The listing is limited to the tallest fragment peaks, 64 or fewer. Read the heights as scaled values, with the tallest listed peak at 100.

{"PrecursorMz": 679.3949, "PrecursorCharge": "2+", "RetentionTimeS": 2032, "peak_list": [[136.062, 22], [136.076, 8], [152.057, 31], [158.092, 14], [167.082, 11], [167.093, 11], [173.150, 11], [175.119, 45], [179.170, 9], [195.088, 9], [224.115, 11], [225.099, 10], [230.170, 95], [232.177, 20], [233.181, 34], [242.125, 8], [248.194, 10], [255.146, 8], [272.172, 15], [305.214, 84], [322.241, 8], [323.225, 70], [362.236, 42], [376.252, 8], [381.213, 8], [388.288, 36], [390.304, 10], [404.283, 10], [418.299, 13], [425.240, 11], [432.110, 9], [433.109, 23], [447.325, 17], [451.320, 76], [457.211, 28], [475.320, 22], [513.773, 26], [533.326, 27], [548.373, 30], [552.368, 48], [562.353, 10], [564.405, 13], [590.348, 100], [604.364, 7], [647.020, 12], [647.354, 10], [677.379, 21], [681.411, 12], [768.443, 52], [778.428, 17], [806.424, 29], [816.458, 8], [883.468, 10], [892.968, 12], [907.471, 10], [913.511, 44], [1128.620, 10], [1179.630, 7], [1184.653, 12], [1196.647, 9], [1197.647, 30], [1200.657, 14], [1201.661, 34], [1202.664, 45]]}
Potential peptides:
- (tmtpro)-GLDSETK(tmtpro) - 99%
PTMs: a TMTpro tag on the N-terminus and a TMTpro tag on K7 | Monoisotopic mass: 1356.7746 Da | Matched intensity: 36% | Bonds covered: 6 of 6 | From protein: M-phase phosphoprotein 6 (Mphosph6, Q9D1Q1) | Taxon: Mus musculus | Residues whose order the peaks leave open: none
Assignments:
ion	m/z
tag ion	305.214
b1	362.236
a2	447.325
y1	451.320
b2	475.320
y2	552.368
a3	562.353
b3	590.348
b4	677.379
y3	681.411
y4	768.443
a5	778.428
b5	806.424
y5	883.468
b6	907.471

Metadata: Sample: Mus musculus. Enzymatic digestion was performed using trypsin. Acquisition details: instrument Q Exactive HF, fragmentation HCD.